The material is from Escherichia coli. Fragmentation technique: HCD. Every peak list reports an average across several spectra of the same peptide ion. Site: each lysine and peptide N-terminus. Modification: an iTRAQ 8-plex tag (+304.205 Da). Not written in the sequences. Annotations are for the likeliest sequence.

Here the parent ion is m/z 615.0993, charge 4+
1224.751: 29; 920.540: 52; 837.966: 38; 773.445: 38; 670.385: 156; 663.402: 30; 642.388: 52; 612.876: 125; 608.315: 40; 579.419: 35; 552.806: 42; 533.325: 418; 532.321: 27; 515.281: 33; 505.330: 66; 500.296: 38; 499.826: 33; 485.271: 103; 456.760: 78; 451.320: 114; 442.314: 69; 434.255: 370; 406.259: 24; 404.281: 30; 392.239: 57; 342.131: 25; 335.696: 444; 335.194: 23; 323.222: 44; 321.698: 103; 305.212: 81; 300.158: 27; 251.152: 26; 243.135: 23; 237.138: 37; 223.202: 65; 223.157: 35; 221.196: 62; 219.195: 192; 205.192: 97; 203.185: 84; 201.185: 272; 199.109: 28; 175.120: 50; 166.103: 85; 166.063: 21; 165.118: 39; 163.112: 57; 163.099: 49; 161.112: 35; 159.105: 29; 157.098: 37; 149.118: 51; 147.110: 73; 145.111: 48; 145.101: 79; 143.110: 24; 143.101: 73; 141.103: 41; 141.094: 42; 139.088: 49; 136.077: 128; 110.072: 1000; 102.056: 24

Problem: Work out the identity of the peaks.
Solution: 110.072: Imm-H; 335.696: b(3)++; 533.325: b(2); 434.255: b(1); 670.385: b(3); 136.077: Imm-Y; 612.876: y(5)++; 451.320: y(1); 485.271: b(6)++; 305.212: tag ion; 456.760: b(5)++; 442.314: y(2)++; 505.330: a(2); 392.239: b(4)++; 642.388: a(3); 608.315: b(8)-H2O++; 837.966: y(9)++; 773.445: y(8)++; 237.138: VH internal; 223.157: HI-CO internal; 499.826: y(3)++; 663.402: y(6)++; 1224.751: y(5); 199.109: TP internal; 300.158: IEG internal; 251.152: HI internal; 342.131: PED internal; 406.259: a(1); 102.056: Imm-E; 243.135: IE internal

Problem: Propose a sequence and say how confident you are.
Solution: EVHIEGYTPEDKK (high)